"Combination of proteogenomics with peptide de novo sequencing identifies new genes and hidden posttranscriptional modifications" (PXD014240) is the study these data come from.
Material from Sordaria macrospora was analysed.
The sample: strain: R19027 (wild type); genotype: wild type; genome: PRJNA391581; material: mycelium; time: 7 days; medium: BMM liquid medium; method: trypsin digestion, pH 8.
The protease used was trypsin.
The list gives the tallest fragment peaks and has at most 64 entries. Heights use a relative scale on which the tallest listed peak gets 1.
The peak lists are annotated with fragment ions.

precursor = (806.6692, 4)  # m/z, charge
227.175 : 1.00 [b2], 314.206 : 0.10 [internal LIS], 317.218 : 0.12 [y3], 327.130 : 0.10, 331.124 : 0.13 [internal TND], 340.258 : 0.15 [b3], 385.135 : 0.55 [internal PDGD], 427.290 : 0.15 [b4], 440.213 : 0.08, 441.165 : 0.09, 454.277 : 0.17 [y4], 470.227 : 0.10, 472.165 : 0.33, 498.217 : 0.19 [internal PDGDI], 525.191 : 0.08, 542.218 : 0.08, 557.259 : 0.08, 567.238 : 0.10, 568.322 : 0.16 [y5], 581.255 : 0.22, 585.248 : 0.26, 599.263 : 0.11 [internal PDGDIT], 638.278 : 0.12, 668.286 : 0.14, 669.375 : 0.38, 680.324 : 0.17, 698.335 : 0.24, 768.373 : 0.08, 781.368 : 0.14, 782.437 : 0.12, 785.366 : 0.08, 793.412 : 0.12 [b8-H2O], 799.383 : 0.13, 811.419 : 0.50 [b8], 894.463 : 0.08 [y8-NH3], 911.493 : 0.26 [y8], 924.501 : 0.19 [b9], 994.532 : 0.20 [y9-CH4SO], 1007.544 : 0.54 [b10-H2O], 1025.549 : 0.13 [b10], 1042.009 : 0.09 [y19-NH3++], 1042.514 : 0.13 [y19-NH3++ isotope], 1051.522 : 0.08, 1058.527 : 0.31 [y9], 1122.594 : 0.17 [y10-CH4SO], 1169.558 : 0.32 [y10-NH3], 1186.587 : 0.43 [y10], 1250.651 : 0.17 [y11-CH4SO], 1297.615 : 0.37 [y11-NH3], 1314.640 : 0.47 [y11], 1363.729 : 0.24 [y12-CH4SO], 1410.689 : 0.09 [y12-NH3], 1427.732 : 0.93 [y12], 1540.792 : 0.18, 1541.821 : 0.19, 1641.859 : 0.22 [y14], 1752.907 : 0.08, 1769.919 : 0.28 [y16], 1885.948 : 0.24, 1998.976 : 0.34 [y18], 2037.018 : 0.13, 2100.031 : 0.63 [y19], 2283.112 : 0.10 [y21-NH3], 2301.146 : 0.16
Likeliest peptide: ILISPDGDITVTNDGATILQQM[Oxidation]EITNHVAK
Est. probability: 0.99
Modifications: oxidation on M22 | Calculated mass: 3222.6442 Da | Explained intensity: 71% | Bond coverage: 18 of 29 | Source protein: T-complex protein 1 subunit epsilon (SMACR_06155, A0A8S8ZFU0) | Position in protein: 65-94 | Taxon: Sordaria macrospora | Precursor neutral mass: 3222.648 Da | Residues the ladder does not order: P5-D8, N13-D14, G15-A16, T17-I18, E23-T25, V28-K30